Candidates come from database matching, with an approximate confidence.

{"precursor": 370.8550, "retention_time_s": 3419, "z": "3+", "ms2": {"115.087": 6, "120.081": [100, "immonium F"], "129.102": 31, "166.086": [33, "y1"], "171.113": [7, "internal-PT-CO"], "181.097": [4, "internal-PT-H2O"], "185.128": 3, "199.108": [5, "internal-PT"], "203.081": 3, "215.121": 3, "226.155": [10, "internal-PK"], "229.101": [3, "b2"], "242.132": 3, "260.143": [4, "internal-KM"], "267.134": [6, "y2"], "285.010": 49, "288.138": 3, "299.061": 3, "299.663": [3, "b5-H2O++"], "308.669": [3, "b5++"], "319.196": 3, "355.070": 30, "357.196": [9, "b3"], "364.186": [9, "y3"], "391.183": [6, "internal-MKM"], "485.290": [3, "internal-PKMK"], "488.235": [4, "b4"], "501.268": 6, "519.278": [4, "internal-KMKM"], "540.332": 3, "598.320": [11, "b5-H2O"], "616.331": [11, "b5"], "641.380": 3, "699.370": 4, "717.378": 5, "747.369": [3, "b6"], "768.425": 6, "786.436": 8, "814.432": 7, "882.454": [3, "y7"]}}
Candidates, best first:
1. MPKMKMPTF: 99%
Elemental formula: C50H83N11O11S3 | Precursor mass error: -0.4 ppm | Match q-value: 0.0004 | Source protein: Neuroblast differentiation-associated protein AHNAK (AHNAK, Q09666) | Species: Homo sapiens

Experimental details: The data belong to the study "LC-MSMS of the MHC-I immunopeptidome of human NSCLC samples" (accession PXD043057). The origin of the sample is Homo sapiens. The experiment did not involve protease digestion of the sample. Run on orbitrap.